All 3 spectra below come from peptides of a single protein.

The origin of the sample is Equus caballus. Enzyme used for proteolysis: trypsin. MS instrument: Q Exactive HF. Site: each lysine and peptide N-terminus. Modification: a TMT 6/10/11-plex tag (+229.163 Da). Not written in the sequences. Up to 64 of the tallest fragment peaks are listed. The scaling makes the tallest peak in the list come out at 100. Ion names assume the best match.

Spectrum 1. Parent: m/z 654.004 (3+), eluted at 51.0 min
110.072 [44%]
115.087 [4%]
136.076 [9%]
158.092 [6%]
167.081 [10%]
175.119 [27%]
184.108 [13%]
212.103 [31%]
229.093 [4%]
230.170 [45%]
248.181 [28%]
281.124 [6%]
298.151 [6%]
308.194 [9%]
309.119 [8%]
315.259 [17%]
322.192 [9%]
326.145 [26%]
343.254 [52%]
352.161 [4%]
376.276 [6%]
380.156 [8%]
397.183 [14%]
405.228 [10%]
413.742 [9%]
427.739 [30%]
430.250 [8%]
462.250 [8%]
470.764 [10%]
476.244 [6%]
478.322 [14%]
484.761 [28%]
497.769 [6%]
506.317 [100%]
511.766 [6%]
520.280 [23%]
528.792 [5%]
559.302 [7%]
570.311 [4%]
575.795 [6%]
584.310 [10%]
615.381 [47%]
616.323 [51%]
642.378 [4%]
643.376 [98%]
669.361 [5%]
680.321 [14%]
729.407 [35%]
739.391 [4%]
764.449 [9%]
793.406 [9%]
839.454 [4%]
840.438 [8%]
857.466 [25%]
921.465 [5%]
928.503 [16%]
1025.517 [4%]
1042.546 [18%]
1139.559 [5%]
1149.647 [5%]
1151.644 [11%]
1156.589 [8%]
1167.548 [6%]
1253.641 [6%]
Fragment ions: 110.072: H immonium, 136.076: Y immonium, 158.092: y1-NH3, 175.119: y1, 184.108: internal PN-CO, 212.103: internal PN, 229.093: internal NN, 230.170: tag ion, 315.259: a1, 322.192: b3++, 326.145: internal PNN, 343.254: b1, 397.183: internal PNNA, 405.228: y3, 427.739: b5++, 476.244: b6-NH3++, 478.322: a2, 484.761: b6++, 506.317: b2, 511.766: b7-NH3++, 520.280: b7++, 559.302: y5-CH4SO, 575.795: b8-NH3++, 584.310: b8++, 615.381: a3, 616.323: y6-CH4SO, 643.376: b3, 669.361: b10++, 680.321: y6, 729.407: y7-CH4SO, 793.406: y7, 857.466: y8-CH4SO, 921.465: y8, 928.503: y9-CH4SO, 1042.546: y10-CH4SO, 1156.589: y11-CH4SO, 1253.641: y12-CH4SO
Top candidate: LYHPNNAQLGM[+15.9949]AVMR, probability 0.95

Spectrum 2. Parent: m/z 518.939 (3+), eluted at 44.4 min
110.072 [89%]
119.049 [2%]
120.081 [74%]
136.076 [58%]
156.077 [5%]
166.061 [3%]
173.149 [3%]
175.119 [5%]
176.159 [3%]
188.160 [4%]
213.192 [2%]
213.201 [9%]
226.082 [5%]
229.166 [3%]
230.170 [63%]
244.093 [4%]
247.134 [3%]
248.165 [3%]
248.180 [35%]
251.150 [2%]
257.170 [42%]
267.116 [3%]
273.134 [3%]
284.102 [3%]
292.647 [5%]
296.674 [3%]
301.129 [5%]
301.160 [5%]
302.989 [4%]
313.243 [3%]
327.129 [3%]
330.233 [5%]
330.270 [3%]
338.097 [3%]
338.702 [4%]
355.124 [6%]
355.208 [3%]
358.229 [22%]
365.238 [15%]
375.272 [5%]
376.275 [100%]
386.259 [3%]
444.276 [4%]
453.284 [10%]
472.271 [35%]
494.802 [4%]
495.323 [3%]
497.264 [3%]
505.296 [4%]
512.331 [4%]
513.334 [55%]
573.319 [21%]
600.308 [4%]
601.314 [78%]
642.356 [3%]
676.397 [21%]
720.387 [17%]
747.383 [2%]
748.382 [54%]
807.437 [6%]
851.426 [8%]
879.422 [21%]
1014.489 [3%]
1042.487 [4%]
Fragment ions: 110.072: H immonium, 120.081: F immonium, 136.076: Y immonium, 226.082: internal NE-H2O, 230.170: tag ion, 244.093: internal NE, 257.170: y2++, 273.134: internal YH-CO, 301.129: internal YH, 330.233: a1, 338.702: y3++, 358.229: b1, 376.275: y1, 444.276: a2, 472.271: b2, 495.323: y2-H2O, 513.334: y2, 573.319: a3, 601.314: b3, 676.397: y3, 720.387: a4, 748.382: b4, 807.437: y4, 851.426: a5, 879.422: b5, 1014.489: a6, 1042.487: b6
Top candidate: QNEFMYHK, probability 0.99

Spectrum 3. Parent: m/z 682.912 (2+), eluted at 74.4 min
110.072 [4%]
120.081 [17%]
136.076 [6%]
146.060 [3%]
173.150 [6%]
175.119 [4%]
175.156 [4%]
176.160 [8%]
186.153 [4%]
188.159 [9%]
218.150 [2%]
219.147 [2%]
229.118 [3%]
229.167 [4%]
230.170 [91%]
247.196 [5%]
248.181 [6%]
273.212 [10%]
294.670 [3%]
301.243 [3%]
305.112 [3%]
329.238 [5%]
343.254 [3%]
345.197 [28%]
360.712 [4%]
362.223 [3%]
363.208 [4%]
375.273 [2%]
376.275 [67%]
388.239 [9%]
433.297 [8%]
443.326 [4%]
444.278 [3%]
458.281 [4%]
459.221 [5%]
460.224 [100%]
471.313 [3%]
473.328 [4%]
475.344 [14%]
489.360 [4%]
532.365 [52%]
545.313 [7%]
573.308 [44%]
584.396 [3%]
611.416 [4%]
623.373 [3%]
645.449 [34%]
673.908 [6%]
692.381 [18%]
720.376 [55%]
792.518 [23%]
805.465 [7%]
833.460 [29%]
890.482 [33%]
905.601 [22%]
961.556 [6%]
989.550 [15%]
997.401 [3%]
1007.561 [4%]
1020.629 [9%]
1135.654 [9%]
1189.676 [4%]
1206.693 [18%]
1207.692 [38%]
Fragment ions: 120.081: F immonium, 229.118: internal DL, 230.170: tag ion, 345.197: b1, 376.275: y1, 460.224: b2, 475.344: y2, 532.365: y3, 545.313: a3, 573.308: b3, 645.449: y4, 673.908: p-H2O++, 692.381: a4, 720.376: b4, 792.518: y5, 805.465: a5, 833.460: b5, 890.482: b6, 905.601: y6, 961.556: a7, 989.550: b7, 1020.629: y7
Top candidate: DDLFLGVK, probability 0.99

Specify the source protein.
[histone H3]-lysine(4) N-trimethyltransferase (SMYD1, A0A3Q2I5T8).

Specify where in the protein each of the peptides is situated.
DDLFLGVK (346-353), LYHPNNAQLGMAVMR (445-459), QNEFMYHK (514-521).

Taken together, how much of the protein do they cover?
31/551 residues (6%).